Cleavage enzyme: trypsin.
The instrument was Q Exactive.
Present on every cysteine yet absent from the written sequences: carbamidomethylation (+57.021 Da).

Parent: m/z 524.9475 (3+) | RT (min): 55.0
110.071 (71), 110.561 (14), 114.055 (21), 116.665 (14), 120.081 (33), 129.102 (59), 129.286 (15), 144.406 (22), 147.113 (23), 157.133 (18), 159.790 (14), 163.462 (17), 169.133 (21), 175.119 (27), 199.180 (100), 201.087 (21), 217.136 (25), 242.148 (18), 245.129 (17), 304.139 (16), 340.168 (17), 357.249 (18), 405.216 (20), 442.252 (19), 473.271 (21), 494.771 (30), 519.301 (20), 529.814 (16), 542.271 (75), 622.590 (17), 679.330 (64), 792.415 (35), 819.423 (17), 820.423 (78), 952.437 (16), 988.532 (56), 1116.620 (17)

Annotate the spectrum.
{"immonium H": 110.071, "b1": 114.055, "immonium F": 120.081, "y1": 175.119, "y5²⁺": 340.168, "y8²⁺": 494.771, "y4": 542.271, "y5": 679.330, "y6": 792.415, "y8": 988.532, "y9": 1116.620}

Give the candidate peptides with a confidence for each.
[Acetyl]-ANQTKPVLHGYFR, 99%

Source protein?
Maleylacetoacetate isomerase (GSTZ1, A0A671U8C5), residues 2 to 14.

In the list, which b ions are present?
b1.